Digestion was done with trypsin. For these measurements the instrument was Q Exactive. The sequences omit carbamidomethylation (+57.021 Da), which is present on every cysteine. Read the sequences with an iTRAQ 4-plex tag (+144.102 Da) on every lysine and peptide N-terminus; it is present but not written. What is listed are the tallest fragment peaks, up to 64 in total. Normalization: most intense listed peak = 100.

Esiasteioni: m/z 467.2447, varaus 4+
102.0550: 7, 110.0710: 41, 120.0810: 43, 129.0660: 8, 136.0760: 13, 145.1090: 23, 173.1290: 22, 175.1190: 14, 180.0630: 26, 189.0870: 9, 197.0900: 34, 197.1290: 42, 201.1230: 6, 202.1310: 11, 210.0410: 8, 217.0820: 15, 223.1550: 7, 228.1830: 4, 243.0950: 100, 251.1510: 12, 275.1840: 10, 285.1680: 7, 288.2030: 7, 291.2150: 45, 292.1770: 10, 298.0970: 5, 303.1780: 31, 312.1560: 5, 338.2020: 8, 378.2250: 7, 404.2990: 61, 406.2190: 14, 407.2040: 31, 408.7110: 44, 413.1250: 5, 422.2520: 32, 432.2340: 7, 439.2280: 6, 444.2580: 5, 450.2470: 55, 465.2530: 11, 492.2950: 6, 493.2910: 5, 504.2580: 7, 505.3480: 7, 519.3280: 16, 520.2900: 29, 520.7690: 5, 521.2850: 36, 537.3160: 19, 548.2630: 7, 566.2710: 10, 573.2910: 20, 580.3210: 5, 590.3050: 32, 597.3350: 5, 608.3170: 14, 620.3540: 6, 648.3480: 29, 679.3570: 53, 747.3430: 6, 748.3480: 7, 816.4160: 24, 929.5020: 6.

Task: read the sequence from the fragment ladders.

The precursor m/z of 467.2447 at charge 4+ translates to a neutral mass of 1864.950 Da.

Series: y; read from: C-terminus; start: water plus a proton (19.018):
y2 404.2990: +385.2812 = a gap that fits K(+144.10) + L/I (order open)
y3 519.3280: +115.0290 = D
y4 679.3570: +160.0290 = C(+57.02)
y5 816.4160: +137.0590 = H
y6 929.5020: +113.0860 = L/I
End of the y ladder to MH+: 936.45 = an open gap

b ladder (N-terminus first), start = proton (1.007):
b1 202.1310: +201.1237 = G with the terminal +144.10
b2 303.1780: +101.0470 = T
b3 450.2470: +147.0690 = F
b4 521.2850: +71.0380 = A
b5 608.3170: +87.0320 = S

b 608.3170 plus y 929.5020 differs from the neutral mass plus two protons by 329.15 = an open gap

From these steps alone: GTFAS<gap 329.15>LHCD<gap 385.2812>. I and L are not distinguished.

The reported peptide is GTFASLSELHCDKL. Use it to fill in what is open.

329.15 Da is LSE, whose residues add up to 329.159.
385.2812 Da is K(+144.10)L, whose residues add up to 385.281.
Whole peptide: calculated 1864.960 Da, measured 1864.950.

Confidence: very high
Ions assigned: 102.0550 = immonium E | 110.0710 = immonium H | 120.0810 = immonium F | 145.1090 = tag ion | 173.1290 = int. SL-CO | 189.0870 = int. SE-CO | 201.1230 = int. SL | 202.1310 = b1+ | 217.0820 = int. SE | 223.1550 = int. LH-CO | 251.1510 = int. LH | 275.1840 = a2+ | 285.1680 = b2-H2O+ | 298.0970 = int. HC | 303.1780 = b2+ | 404.2990 = y2+ | 408.7110 = y5++ | 413.1250 = int. HCD | 422.2520 = a3+ | 432.2340 = b3-H2O+ | 450.2470 = b3+ | 465.2530 = y6++ | 493.2910 = a4+ | 519.3280 = y3+ | 520.7690 = y7-H2O++ | 521.2850 = b4+ | 548.2630 = int. CDK | 573.2910 = y8++ | 580.3210 = a5+ | 590.3050 = b5-H2O+ | 608.3170 = b5+ | 679.3570 = y4+ | 816.4160 = y5+ | 929.5020 = y6+